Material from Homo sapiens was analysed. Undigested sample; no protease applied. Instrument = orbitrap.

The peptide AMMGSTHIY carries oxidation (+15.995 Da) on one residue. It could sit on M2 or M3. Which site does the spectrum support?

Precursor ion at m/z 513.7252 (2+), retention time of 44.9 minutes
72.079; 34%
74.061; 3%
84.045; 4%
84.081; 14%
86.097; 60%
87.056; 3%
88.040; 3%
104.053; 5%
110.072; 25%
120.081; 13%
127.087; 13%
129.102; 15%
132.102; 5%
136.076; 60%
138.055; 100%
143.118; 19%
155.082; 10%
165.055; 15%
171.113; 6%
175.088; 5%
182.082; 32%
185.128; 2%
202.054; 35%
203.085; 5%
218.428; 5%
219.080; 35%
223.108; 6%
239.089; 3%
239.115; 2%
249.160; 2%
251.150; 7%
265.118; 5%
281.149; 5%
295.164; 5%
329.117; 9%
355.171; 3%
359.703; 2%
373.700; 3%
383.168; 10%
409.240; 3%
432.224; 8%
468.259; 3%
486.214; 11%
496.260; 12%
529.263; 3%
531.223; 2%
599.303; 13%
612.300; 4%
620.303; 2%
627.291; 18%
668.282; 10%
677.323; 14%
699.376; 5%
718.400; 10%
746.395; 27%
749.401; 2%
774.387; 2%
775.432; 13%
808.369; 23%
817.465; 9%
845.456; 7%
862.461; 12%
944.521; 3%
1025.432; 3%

On the basis of b2 at 219.080 and y7 at 808.369, the site that fits is M2, not M3. Site: M2. Peptide: AM[Oxidation]MGSTHIY.

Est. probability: 99%
Peak labels: 74.06 T immonium; 86.10 L/I immonium; 104.05 M immonium; 110.07 H immonium; 136.08 Y immonium; 155.08 b2-CH4SO; 182.08 y1; 219.08 b2; 295.16 y2; 383.17 internal GSTH; 432.22 y3; 531.22 b6-CH4SO; 620.30 y5; 668.28 b7-CH4SO; 677.32 y6; 808.37 y7